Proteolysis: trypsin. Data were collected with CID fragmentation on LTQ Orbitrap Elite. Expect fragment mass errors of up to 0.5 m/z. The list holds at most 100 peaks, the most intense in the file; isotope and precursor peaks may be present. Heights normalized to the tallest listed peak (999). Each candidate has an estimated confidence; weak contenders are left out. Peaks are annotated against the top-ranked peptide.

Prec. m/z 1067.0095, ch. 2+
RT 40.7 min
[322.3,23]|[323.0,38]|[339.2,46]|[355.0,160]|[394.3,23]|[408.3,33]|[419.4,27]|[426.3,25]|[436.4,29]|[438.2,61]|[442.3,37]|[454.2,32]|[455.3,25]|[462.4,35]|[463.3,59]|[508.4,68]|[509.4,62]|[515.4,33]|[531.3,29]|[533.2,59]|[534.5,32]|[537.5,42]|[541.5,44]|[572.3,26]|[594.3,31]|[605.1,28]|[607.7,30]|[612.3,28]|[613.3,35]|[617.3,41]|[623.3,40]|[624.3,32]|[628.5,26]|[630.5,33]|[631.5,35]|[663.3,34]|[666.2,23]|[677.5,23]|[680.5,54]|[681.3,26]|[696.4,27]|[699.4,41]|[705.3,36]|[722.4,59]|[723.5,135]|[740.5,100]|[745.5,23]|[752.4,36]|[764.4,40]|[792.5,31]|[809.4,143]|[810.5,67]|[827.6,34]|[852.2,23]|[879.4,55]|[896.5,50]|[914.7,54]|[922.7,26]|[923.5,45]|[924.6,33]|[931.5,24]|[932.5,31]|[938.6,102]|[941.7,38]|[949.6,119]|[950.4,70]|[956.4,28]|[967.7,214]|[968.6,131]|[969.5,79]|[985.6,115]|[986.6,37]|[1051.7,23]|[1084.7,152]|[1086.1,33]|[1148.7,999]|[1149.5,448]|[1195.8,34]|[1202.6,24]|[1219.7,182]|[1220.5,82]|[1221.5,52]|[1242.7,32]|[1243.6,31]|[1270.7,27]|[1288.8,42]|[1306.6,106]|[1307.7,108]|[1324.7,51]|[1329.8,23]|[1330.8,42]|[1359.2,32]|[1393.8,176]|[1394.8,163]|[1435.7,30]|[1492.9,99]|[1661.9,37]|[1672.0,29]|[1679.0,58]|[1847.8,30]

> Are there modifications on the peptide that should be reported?
Yes, it bears oxidation on M16.

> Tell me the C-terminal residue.
Arginine [R].

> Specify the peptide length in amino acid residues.
The peptide is 21 residues long.

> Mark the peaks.
y10 (1148.7); y10 isotope (1149.5); b11-H2O (967.7); y11 (1219.7); y13 (1393.8); y13 isotope (1394.8); y7 or b9-H2O (809.4); b8-NH3 (723.5); b11 (985.6); b14-NH3 (1307.7); y12 (1306.6); y8 (938.6); b8 (740.5); y14 (1492.9); b6-H2O (508.4); b5-NH3 (438.2); b8-H2O (722.4); y16 (1679.0); b10 (914.7); y6 (680.5); b14 (1324.7); b10-H2O (896.5); y12-H2O (1288.8); b7-H2O (623.3); b11 isotope (986.6); y16-NH3 (1661.9); y4 (462.4); b13 (1195.8); y6-NH3 (663.3); b9 (827.6); y5-H2O (515.4); y7-NH3 (792.5); b15-H2O (1435.7); b17 (1672.0); y6 isotope (681.3); y11-NH3 (1202.6); y9 (1051.7)

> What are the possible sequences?
#1 ANTPAADVSSAPLEEM[+15.9949]ASSLR - 99%